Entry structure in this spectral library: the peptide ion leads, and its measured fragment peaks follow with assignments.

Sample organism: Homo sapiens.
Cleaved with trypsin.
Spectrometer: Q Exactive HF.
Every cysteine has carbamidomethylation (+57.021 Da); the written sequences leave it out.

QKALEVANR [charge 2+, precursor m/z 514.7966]
> 101.071 8.9 "a1"
> 102.055 7.0 "immonium E"
> 107.492 3.7
> 110.072 67.0
> 112.087 4.6 "immonium R-NH3"
> 119.397 4.3
> 120.081 17.0
> 128.081 4.6
> 129.102 100.0
> 130.086 7.1
> 136.076 6.1
> 139.087 4.1
> 145.097 5.5
> 147.112 9.6
> 159.091 6.2
> 175.119 42.9 "y1"
> 199.108 5.5
> 212.142 3.8 "b4-H2O^2"
> 222.124 8.0
> 239.150 51.5 "b2-H2O"
> 240.133 34.9 "b2-NH3"
> 257.160 7.2 "b2"
> 272.136 5.8 "y2-NH3"
> 306.026 8.9
> 310.187 4.4 "b3-H2O"
> 311.172 22.8 "b3-NH3"
> 314.170 5.0 "int(ALE)"
> 338.182 6.1
> 356.170 4.1
> 360.199 8.3 "y3"
> 395.186 4.1
> 396.262 6.1
> 401.213 19.1
> 459.269 40.8 "y4"
> 497.272 6.1
> 505.792 46.0 "prec-H2O^2"
> 506.287 28.8 "prec-NH3^2"
> 529.307 23.8
> 588.311 48.7 "y5"
> 599.253 6.9
> 643.349 6.4
> 644.356 14.6
> 670.293 7.1
> 701.396 41.0 "y6"
> 743.420 5.1
> 772.429 91.9 "y7"
> 811.324 4.3
Confidence: very strong, 99%

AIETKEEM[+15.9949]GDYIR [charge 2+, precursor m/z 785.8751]
> 129.102 77.4
> 157.133 100.0 "a2"
> 175.120 20.8 "y1"
> 185.128 72.2 "b2"
> 209.210 11.0
> 213.087 12.3
> 230.152 17.5 "int(TK)"
> 244.164 15.3
> 306.021 11.4
> 314.170 15.9 "b3"
> 359.191 11.5 "int(ETK)"
> 451.269 20.7 "y3"
> 578.765 12.3 "y9^2"
> 597.289 18.5 "y10-CH4SO^2"
> 623.318 13.1 "y5"
> 629.293 18.1 "y10^2"
> 684.809 14.3 "y11-H2O^2"
> 693.811 12.7 "y11^2"
> 706.355 14.4 "y6-CH4SO"
> 744.864 12.5
> 753.873 45.3 "prec-CH4SO^2"
> 767.423 15.8
> 835.388 16.0 "y7-CH4SO"
> 865.400 16.5
> 899.389 17.3 "y7"
> 920.907 15.1
> 929.436 12.7
> 964.431 49.9 "y8-CH4SO"
> 985.968 14.3
> 1028.439 38.7 "y8"
> 1193.568 12.8
> 1322.609 16.5
Confidence: very strong, 99%